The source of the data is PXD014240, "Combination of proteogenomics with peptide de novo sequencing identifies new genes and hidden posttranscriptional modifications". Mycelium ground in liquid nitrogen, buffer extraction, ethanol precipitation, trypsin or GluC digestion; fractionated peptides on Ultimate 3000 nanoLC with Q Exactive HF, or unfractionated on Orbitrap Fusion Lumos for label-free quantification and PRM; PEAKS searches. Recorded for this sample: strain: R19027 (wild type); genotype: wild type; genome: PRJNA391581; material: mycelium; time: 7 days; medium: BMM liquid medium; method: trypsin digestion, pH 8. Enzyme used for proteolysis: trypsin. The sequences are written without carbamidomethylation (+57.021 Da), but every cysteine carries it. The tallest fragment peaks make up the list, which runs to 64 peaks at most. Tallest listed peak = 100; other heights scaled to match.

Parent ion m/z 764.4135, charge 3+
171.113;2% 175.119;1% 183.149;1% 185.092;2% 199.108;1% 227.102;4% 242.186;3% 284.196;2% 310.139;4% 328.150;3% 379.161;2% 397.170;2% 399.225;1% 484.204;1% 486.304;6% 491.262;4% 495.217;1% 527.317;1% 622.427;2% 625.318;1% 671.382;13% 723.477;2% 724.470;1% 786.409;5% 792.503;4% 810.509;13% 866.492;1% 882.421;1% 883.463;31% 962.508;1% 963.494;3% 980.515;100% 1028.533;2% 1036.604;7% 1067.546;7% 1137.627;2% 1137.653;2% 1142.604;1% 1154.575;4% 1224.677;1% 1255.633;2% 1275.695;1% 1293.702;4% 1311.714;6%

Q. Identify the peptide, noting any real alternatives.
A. GILKPITSPETSSPPDGQPTLR 99%

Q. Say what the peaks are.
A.
b2: 171.113
y1: 175.119
int. SP: 185.092
int. PT: 199.108
int. PE: 227.102
int. LK: 242.186
b3: 284.196
int. PPD: 310.139
int. PET: 328.150
int. SPPD: 397.170
int. PITS: 399.225
y4: 486.304
int. PPDGQ: 495.217
b6: 622.427
int. PITSPE: 625.318
y6: 671.382
b7: 723.477
y7: 786.409
b8-H2O: 792.503
b8: 810.509
y8: 883.463
y9-H2O: 962.508
y9-NH3: 963.494
y9: 980.515
b10: 1036.604
y10: 1067.546
b11: 1137.653
y11: 1154.575
b12: 1224.677
y12: 1255.633
b13-H2O: 1293.702
b13: 1311.714

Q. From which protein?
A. Uncharacterized protein (SMACR_07974, A0A8S8ZUF5), residues 179 to 200.

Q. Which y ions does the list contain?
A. y1, y4, y6, y7, y8, y9, y10, y11 and y12.

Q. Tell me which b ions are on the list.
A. b2, b3, b6, b7, b8, b10, b11, b12 and b13.